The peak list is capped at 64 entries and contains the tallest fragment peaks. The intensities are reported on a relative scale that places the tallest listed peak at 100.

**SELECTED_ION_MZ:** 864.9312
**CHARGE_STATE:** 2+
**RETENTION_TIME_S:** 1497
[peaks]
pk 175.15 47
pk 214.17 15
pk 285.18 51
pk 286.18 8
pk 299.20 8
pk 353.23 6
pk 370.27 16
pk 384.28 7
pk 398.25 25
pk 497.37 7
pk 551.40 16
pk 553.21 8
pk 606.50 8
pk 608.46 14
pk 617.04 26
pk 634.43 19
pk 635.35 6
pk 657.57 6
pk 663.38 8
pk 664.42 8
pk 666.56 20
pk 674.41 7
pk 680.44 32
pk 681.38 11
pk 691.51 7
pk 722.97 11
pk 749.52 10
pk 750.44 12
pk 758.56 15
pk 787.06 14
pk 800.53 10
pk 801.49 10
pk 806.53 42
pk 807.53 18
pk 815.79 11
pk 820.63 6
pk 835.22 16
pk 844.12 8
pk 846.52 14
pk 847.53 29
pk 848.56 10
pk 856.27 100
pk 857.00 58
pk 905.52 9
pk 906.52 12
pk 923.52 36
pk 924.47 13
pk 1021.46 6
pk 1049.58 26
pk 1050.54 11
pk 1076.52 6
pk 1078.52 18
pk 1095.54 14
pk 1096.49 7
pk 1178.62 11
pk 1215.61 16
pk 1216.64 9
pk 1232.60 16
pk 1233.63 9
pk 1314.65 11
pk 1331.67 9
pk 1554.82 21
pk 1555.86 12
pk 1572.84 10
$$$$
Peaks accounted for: 175.15 y1 +R, 551.40 y4 +YGR, 680.44 y5 +E, 923.52 y7 +QD, 1095.54 y9 +GD, 1232.60 y10 +H, 617.04 y10++, 1331.67 y11 +V, 666.56 y11++, 722.97 y12++ +I, 758.56 y13++ +A, 815.79 y14++ +N, 214.17 b2 +VN, 285.18 b3 +A, 398.25 b4 +I, 497.37 b5 +V, 634.43 b6 +H, 691.51 b7 +G, 806.53 b8 +D, 1049.58 b10 +QD, 1178.62 b11 +E, 1554.82 b14 +YGR, 905.52 y7-H2O, 1021.46 y8-NH3, 1078.52 y9-NH3, 1215.61 y10-NH3, 1314.65 y11-NH3, 657.57 y11-H2O++, 749.52 y13-H2O++, 674.41 b7-NH3, 606.50 a6, 370.27 a4 or y3-H2O, 906.52 a9 or y7-NH3, 856.27 p-H2O++, 635.35 b6 M+1, 681.38 y5 M+1, 807.53 b8 M+1, 924.47 y7 M+1, 1050.54 b10 M+1, 1096.49 y9 M+1, 1216.64 y10-NH3 M+1, 1233.63 y10 M+1, 1555.86 b14 M+1
Peptide matches: {"VNAIVHGDQDEYGRR": "90%"}
Mods: none | Share of listed intensity explained: 75% | Backbone bonds with an ion: 11 of 14 | From protein: Uncharacterized protein (Tb07.28B13.550, Q57WG6) | Observed mass: 1727.848 Da | Order taken from the database: Q9-D10, Y12-R14

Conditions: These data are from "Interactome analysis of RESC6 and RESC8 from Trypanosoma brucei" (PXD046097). Sample origin: Trypanosoma brucei. The study asks how the organizer protein RESC14 shapes protein interactions within the RNA editing substrate binding complex in Trypanosoma brucei mitochondria. RESC6 and RESC8 were TurboID-tagged in a RESC14 RNAi background, biotinylated mitochondrial proteins were pulled down with streptavidin, and the parental 29-13 cells served as the negative control. Conditions of this sample: strain: procyclic form 29-13; material: mitochondrial extract; extract: streptavidin pulldown of biotinylated proteins; genotype: RESC6-TurboID, RESC14 RNAi. Enzyme used for proteolysis: trypsin. The fragmentation method was HCD, and the measurements were made on Orbitrap Fusion Lumos. Expect fragment mass errors of up to 0.5 m/z.